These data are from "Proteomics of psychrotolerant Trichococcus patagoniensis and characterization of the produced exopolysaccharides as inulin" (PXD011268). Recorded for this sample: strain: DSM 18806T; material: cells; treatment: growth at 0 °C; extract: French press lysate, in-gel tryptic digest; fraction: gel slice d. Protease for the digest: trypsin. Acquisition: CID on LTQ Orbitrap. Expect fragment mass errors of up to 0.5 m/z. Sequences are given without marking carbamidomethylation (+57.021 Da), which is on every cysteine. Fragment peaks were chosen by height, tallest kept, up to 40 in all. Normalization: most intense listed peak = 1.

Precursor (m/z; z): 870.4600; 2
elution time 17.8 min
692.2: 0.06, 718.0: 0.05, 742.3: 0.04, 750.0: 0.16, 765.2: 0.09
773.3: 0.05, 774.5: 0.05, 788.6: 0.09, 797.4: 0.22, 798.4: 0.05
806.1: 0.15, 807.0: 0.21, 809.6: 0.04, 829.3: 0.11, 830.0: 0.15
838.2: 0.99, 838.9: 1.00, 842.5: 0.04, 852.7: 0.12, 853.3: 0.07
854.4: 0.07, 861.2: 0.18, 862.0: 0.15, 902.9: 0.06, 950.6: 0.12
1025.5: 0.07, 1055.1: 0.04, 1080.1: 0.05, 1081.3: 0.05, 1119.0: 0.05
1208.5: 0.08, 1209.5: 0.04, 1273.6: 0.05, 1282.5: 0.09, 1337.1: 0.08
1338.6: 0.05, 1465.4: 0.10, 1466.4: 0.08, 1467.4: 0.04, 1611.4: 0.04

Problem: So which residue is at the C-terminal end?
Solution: Residue: lysine (K).

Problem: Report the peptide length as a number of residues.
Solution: A total of 14 residues.

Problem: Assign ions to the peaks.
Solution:
773.3: y6
1282.5: y10
750.0: y12 2+
806.1: y13 2+
692.2: b6
838.9: b7
1208.5: b10
1465.4: b12
797.4: b13 2+ or y13-H2O 2+
861.2: prec-H2O 2+
1209.5: b10 isotope
1466.4: b12 isotope

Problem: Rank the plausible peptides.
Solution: {"KLSEYAM(ox)QLQEKQK": "almost certain, 99%"}

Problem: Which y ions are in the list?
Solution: y6, y10, y12 and y13.

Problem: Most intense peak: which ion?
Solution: The peak at m/z 838.9 is the ion b7, which here means the first 7 residues (KLSEYAM), charge 1+.

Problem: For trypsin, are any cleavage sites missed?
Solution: The sequence shows 2: after K1 and K12.